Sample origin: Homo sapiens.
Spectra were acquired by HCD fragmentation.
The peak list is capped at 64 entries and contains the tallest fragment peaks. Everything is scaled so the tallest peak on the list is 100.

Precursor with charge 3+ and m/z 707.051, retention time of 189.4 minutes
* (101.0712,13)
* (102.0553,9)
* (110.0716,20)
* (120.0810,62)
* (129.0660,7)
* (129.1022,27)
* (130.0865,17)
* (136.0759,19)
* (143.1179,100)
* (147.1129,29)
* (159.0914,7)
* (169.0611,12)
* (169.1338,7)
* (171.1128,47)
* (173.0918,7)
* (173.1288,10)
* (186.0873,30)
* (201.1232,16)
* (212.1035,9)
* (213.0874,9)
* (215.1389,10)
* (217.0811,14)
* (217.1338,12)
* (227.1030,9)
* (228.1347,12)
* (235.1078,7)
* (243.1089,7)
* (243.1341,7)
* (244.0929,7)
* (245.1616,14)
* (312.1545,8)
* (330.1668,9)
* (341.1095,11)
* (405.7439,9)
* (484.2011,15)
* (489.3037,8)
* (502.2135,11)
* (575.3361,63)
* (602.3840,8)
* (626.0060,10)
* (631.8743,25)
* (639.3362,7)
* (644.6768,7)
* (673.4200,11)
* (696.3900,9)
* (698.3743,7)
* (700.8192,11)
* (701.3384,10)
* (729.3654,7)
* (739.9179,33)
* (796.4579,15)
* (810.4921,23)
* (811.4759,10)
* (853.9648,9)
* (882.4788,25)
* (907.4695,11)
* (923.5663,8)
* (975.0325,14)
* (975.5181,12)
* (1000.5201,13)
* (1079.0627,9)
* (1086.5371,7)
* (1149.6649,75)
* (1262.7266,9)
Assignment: GIGQGDLSELPELHALTAGLK
How sure: firm, 99%
Modified residues: none
Calculated monoisotopic mass: 2118.1321 Da
Cleavages seen: 15 of 20
From protein: Peroxisomal acyl-coenzyme A oxidase 1 (ACOX1, Q15067)
Species: Homo sapiens
Precursor neutral mass: 2118.131 Da
Stretches of unproven order: G1-I2, P11-E12, T17-L20
Identified fragments:
143.1179: a2
1149.6649: y11
575.3361: y11++
171.1128: b2
739.9179: y14++
186.0873: int. GQ
147.1129: y1
129.1022: y1-H2O
882.4788: y17++
631.8743: y12++
810.4921: y8
110.0716: imm. H
130.0865: y1-NH3
201.1232: int. LS
796.4579: y15++
975.0325: y19++
217.0811: int. SE
101.0712: imm. Q
228.1347: b3
673.4200: y7
215.1389: int. LT
173.1288: int. LS-CO
330.1668: int. LSE
102.0553: imm. E
227.1030: int. PE
853.9648: y16++
1262.7266: y12
405.7439: y8++
696.3900: y13++
489.3037: y5
312.1545: int. LSE-H2O
602.3840: y6
923.5663: y9
173.0918: int. TA
243.1341: int. EL
243.1089: int. GQG
129.0660: int. AG